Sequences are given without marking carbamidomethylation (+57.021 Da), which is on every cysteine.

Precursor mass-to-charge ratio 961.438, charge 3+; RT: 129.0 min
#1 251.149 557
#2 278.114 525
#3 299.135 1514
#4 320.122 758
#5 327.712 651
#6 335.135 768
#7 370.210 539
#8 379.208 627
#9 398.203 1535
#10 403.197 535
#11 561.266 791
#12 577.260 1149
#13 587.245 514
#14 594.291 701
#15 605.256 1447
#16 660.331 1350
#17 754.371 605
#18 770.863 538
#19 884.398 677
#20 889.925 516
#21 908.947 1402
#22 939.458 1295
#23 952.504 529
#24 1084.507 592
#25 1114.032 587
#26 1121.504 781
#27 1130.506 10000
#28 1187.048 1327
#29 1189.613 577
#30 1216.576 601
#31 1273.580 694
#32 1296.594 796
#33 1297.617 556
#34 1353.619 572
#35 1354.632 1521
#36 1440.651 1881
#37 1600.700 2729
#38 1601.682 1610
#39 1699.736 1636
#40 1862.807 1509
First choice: SSYN[Deamidated]GLPSNVYVCSGPDCGLGNEHAVK (0.50); else SSYNGLPSNVYVCSGPDCGLGNEHAVK isolated at M+1 (0.40)
Deamidation and a 13C precursor both add about 1 Da.
Taxon: Homo sapiens
Precursor neutral mass: 2881.292 Da
Assignments, assuming the first: 299.135 is PSN internal; 320.122 is b_3-H2O; 398.203 is PSNV internal; 561.266 is PSNVY internal; 605.256 is b_6-H2O; 660.331 is PSNVYV internal; 1084.507 is y_10; 1121.504 is y_21-H2O²⁺; 1130.506 is y_21²⁺; 1187.048 is y_22²⁺; 1296.594 is y_12; 1353.619 is y_13; 1440.651 is y_14; 1699.736 is y_16; 1862.807 is y_17

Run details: Organism(s): Homo sapiens. The peptides come from proteins digested with trypsin. Fragment ions were generated by HCD.